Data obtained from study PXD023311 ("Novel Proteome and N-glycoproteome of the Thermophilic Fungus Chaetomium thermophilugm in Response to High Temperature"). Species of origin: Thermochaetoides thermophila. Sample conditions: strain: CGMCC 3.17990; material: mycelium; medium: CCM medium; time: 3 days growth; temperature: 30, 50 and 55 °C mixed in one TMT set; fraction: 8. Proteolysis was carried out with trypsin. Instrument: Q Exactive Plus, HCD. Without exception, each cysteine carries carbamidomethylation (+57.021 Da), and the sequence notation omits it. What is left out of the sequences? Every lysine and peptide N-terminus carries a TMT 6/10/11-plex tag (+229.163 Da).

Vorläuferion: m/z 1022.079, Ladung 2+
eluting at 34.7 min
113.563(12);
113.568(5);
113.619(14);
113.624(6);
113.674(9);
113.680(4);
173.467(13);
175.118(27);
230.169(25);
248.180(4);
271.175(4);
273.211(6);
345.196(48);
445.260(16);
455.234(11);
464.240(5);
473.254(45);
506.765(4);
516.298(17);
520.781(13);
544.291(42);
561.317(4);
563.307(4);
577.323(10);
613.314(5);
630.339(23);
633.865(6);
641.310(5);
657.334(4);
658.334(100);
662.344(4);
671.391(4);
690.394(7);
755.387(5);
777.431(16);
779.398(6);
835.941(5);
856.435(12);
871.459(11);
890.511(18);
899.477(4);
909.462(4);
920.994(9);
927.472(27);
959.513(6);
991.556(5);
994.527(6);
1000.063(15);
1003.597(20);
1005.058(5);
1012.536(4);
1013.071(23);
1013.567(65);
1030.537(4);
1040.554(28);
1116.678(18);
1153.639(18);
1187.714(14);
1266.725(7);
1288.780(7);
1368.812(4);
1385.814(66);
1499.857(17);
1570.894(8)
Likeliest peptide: DQANPTALLLSGTMLLR
P(correct): 0.99
Close rivals: -
Mods: only the fixed ones
Calculated mass: 2042.1397 Da
Explained intensity: 76%
Bond coverage: 12 of 16
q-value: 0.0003
Protein: Isocitrate dehydrogenase [NAD] subunit 1, mitochondrial (CTHT_0055800, G0SC38)
Position in protein: 327-343
Protein's organism: Chaetomium thermophilum
Observed mass: 2042.143 Da
Matched peaks:
y1	175.118
cleaved tag	230.169
y2-NH3	271.175
b1	345.196
a2	445.260
b2	473.254
a3	516.298
b3	544.291
a4	630.339
b4-NH3	641.310
b4	658.334
y6	690.394
b5	755.387
y7	777.431
b6	856.435
y8	890.511
a7	899.477
b7-H2O	909.462
b7	927.472
y9	1003.597
precursor-H2O^2	1013.071
precursor-NH3^2	1013.567
b8	1040.554
y10	1116.678
b9	1153.639
y11	1187.714
b10	1266.725
y13	1385.814
y14	1499.857
y15	1570.894